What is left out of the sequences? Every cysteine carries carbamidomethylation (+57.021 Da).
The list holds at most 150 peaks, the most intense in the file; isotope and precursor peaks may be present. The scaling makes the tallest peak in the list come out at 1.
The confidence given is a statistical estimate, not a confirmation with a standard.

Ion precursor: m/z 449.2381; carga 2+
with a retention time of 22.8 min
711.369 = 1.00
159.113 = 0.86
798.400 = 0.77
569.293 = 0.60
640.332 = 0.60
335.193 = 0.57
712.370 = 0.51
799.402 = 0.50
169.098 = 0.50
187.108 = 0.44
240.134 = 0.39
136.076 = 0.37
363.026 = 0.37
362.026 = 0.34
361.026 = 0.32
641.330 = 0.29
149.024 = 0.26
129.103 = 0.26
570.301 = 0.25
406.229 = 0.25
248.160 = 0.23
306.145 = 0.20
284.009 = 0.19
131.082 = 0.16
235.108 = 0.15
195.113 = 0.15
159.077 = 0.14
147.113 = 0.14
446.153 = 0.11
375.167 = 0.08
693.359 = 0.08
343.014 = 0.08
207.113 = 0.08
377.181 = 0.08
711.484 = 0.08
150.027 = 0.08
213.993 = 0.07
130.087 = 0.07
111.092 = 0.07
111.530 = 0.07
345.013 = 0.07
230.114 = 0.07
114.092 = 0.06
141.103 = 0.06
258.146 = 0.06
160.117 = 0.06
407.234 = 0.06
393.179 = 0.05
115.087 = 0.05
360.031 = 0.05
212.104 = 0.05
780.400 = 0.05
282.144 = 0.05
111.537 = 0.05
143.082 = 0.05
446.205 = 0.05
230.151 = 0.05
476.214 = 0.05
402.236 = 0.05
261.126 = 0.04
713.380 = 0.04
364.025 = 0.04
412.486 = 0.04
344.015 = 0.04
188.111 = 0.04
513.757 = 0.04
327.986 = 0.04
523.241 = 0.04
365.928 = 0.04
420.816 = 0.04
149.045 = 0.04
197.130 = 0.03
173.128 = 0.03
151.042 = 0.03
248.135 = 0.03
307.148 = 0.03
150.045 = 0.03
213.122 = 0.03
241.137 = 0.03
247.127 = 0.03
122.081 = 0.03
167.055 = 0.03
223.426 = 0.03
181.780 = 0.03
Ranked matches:
1. VSAAYASTK	confident, 99%
Calculated mass: 896.4603 Da | Precursor error: +1.4 ppm | Cleavages seen: 8 of 8 | Observed mass: 896.462 Da
Peak identities: AA-CO internal = 115.09; y1-H2O = 129.10; y1-NH3 = 130.09; SA-CO internal = 131.08; immonium Y = 136.08; AA internal = 143.08; y1 = 147.11; SA internal = 159.08; a2 = 159.11; a2 M+1 = 160.12; b2-H2O = 169.10; b2 = 187.11; b2 M+1 = 188.11; AY-CO internal = 207.11; SAA-H2O internal = 212.10; SAA internal = 230.11; a3 = 230.15; AY internal = 235.11; b3-H2O = 240.13; b3-H2O M+1 = 241.14; y2 = 248.16; b3 = 258.15; AAY internal = 306.15; AAY internal M+1 = 307.15; y3 = 335.19; AAYA internal = 377.18; SAAY internal = 393.18; y4 = 406.23; y4 M+1 = 407.23; y5 = 569.29; y5 M+1 = 570.30; y6 = 640.33; y6 M+1 = 641.33; y7-H2O = 693.36; y7 = 711.37; y7 M+1 = 712.37; y7 M+2 = 713.38; y8 = 798.40; y8 M+1 = 799.40

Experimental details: Derived from Homo sapiens. These are HCD spectra.